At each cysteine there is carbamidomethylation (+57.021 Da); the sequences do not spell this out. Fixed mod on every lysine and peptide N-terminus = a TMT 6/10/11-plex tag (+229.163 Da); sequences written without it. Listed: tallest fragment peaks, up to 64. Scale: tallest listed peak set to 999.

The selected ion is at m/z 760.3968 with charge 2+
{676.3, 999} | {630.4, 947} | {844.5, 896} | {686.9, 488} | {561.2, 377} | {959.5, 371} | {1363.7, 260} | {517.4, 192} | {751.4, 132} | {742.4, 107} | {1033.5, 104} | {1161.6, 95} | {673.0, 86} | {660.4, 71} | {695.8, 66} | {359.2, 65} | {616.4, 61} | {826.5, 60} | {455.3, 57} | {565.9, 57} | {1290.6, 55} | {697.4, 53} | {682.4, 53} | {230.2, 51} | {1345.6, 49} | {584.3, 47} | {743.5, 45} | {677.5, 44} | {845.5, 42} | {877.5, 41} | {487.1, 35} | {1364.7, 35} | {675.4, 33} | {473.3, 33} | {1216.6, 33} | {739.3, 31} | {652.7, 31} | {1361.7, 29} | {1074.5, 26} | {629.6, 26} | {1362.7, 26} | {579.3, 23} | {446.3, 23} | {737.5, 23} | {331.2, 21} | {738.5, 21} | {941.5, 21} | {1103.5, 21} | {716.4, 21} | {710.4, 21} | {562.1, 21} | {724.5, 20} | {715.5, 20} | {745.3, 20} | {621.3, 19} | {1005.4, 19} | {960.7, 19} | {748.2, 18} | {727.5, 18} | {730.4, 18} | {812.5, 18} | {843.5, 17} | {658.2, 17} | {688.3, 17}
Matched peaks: 331.2 (a1), 359.2 (b1), 446.3 (b2), 517.4 (b5^2), 561.2 (b3), 562.1 (b3 M+1), 630.4 (b7^2), 658.2 (b4-H2O), 676.3 (b4), 677.5 (b4 M+1), 686.9 (b8^2), 751.4 (precursor-H2O^2), 826.5 (y5-H2O), 844.5 (y5), 845.5 (y5 M+1), 941.5 (y6-H2O), 959.5 (y6), 960.7 (y6 M+1), 1033.5 (b5), 1074.5 (y7), 1161.6 (y8)
Top hit: ESDDKPEIE
Conf.: firm
Modifications: only the fixed ones; Elemental formula: C59[13C]8H108N12[15N]2O25; Calculated monoisotopic mass: 1518.7819 Da; Matched intensity: 73%; Bond coverage: 7 of 8; Termini: one end was not made by the enzyme; Order not fixed by the main ion series: P6-E7

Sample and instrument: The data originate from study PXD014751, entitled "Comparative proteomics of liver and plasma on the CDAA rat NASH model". The sample was prepared from Rattus norvegicus. The sample: strain: Han Wistar (RjHan:WI); time: 12 weeks on diet; diet: CDAA and CSAA animals mixed in one TMT plex. Digestion was done with trypsin. Fragment spectra were generated by CID and measured on Orbitrap Fusion Lumos. MS2 resolution: low (0.5 m/z tolerance).